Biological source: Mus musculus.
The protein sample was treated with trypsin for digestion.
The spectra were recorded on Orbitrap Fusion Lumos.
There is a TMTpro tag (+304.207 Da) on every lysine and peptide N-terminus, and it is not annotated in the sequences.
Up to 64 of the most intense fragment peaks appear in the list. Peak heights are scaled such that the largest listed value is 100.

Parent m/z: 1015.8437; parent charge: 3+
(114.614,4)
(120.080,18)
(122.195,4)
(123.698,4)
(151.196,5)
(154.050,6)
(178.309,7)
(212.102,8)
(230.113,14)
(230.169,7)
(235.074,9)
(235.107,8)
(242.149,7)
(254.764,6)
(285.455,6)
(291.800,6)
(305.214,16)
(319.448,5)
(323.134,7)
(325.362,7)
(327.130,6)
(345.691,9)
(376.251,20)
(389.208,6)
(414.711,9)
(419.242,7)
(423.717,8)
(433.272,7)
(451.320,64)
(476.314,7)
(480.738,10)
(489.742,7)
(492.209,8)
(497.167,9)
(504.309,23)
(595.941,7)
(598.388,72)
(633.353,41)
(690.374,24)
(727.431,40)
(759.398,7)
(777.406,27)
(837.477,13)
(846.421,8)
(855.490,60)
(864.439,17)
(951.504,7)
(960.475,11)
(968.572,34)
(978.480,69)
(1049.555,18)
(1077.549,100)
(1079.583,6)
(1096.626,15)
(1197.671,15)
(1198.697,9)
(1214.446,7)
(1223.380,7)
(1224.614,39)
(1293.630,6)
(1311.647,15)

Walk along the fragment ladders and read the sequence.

The precursor sits at m/z 1015.8437 with charge 3+, so the neutral mass is 3044.509 Da.

The y-ion series, read from the C-terminus, with a start of 19.018 (water plus a proton):
y1 451.320: +432.302 = K(+304.21)
y2 598.388: +147.068 = F
y3 727.431: +129.043 = E
y4 855.490: +128.059 = Q
y5 968.572: +113.082 = L/I
y6 1096.626: +128.054 = Q
y7 1197.671: +101.045 = T
Last y ion to MH+: 1847.85 = residues left unassigned

Starting from a proton (1.007), the b series reads from the N-terminus:
b1 376.251: +375.244 = A with the terminal +304.21
b2 433.272: +57.021 = G
b3 504.309: +71.037 = A
b4 633.353: +129.044 = E
b5 690.374: +57.021 = G
b6 777.406: +87.032 = S
b7 864.439: +87.033 = S
b8 978.480: +114.041 = N
b9 1077.549: +99.069 = V
b10 1224.614: +147.065 = F
b11 1311.647: +87.033 = S

b 1311.647 plus y 1197.671 differs from the neutral mass plus two protons by 537.21 = residues left unassigned

These steps get as far as AGAEGSSNVFS<537.21>TQLQEFK, leaving the gaps open. Read L as L or I.

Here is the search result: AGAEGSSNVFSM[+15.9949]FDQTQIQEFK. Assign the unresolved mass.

537.21 = M[+15.9949]FDQ (calculated 537.189)
Calculated mass 3044.505 Da; observed 3044.509 Da.

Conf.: secure, 99%
Assignments: 1077.55 [b9], 598.39 [y2], 978.48 [b8], 451.32 [y1], 855.49 [y4], 633.35 [b4], 727.43 [y3], 1224.61 [b10], 968.57 [y5], 777.41 [b6], 690.37 [b5], 504.31 [b3], 376.25 [b1], 120.08 [imm. F], 1049.56 [a9], 864.44 [b7], 305.21 [cleaved tag], 1096.63 [y6], 1197.67 [y7], 1311.65 [b11], 230.11 [internal QT], 837.48 [y4-H2O], 960.48 [b8-H2O], 497.17 [internal SM[+15.9949]FD], 235.07 [internal SM[+15.9949]], 846.42 [b7-H2O], 212.10 [internal QT-H2O], 492.21 [internal FDQT], 235.11 [internal FS], 433.27 [b2], 759.40 [b6-H2O], 242.15 [internal QI], 476.31 [a3], 419.24 [y4-H2O(2+)], 1293.63 [b11-H2O]